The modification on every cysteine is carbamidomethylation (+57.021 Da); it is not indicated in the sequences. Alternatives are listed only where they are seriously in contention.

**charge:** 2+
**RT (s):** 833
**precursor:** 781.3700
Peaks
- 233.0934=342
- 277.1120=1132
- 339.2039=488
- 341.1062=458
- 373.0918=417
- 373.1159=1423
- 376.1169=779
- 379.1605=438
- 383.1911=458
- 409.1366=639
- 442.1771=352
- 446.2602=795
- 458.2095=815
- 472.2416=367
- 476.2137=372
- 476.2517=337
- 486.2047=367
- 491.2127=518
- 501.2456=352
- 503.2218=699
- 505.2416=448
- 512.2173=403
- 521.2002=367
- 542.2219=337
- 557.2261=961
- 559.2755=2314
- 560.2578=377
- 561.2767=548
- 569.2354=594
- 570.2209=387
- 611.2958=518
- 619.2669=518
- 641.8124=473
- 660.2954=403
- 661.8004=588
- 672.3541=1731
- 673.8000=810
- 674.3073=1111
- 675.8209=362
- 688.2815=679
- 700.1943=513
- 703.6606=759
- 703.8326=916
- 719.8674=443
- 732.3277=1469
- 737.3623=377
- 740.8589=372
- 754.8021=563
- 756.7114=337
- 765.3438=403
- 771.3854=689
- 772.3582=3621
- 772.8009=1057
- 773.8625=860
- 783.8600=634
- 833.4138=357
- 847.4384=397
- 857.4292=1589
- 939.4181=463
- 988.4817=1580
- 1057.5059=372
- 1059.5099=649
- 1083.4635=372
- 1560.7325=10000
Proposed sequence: QM[+15.9949]NLAMGQLPEDAK
Probability correct: 0.90
Alternative assignments: -
Modifications: oxidation on M2 | Formula: C64H108N18O23S2 | Monoisotopic mass: 1560.7276 Da | Precursor error: -1.4 ppm | Protein: EH domain-containing and endocytosis protein 1 (EDE1, P34216) | Residues whose order the peaks leave open: Q1-L4, G7-Q8, P10-K14
Fragment assignments: 772.3582 is p-H2O++, 559.2755 is y5, 672.3541 is y6, 857.4292 is y8, 988.4817 is y9, 373.1159 is b3-NH3, 503.2218 is b4, 688.2815 is b6-NH3, 1059.5099 is y10, 339.2039 is internal-QLP, 486.2047 is b4-NH3

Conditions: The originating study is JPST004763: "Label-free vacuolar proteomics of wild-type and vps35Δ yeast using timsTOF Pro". Source organism: Saccharomyces cerevisiae. Isolated vacuoles digested with the iST kit; label-free DDA-PASEF on a timsTOF Pro; searched against UniProt yeast with PEAKS Studio X at 1% FDR. Experimental condition: strain: BY4741; material: isolated vacuoles; genotype: vps35 deletion; time: stationary phase. Proteolytic enzyme: trypsin. MS used: timsTOF Pro.